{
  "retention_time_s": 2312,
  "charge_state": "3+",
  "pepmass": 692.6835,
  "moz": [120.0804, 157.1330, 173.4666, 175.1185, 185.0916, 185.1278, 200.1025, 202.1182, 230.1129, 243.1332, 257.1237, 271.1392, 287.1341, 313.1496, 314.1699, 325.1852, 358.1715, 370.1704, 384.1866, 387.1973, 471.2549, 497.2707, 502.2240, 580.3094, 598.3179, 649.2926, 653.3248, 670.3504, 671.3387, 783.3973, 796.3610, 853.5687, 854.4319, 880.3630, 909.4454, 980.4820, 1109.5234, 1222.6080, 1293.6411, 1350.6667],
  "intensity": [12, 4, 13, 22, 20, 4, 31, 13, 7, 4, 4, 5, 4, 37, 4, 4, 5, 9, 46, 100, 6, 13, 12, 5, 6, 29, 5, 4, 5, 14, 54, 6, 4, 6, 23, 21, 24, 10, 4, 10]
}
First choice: [Acetyl]-AAQAITQGAIEAIFFDPDR
Conf.: confident, 99%
PTMs: acetylation on the N-terminus
Error: -1.8 ppm
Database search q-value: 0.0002
From protein: Replication protein A subunit (CTHT_0051760, G0SDH1)
Position in protein: 2-20
Organism: Chaetomium thermophilum
Order not shown by the fragments: A1-A2, P17-D18
Fragment annotation:
120.0804  immonium F
157.1330  int. AI-CO
175.1185  y1
185.0916  b2
185.1278  int. AI
200.1025  int. AQ
202.1182  int. TQ-CO
230.1129  int. TQ
243.1332  int. IE
257.1237  int. QGA
271.1392  int. AQA
287.1341  int. TQG
313.1496  b3
314.1699  int. AIE
358.1715  int. TQGA
370.1704  y3-NH3
384.1866  b4
387.1973  y3
497.2707  b5
502.2240  y4
580.3094  b6-H2O
598.3179  b6
649.2926  y5
783.3973  b8
796.3610  y6
854.4319  b9
909.4454  y7
980.4820  y8
1109.5234  y9
1222.6080  y10
1293.6411  y11
1350.6667  y12

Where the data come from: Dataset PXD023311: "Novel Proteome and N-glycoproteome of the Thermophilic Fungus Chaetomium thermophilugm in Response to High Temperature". Sampled organism(s): Thermochaetoides thermophila. Protease used: trypsin. Instrument: Q Exactive Plus, HCD.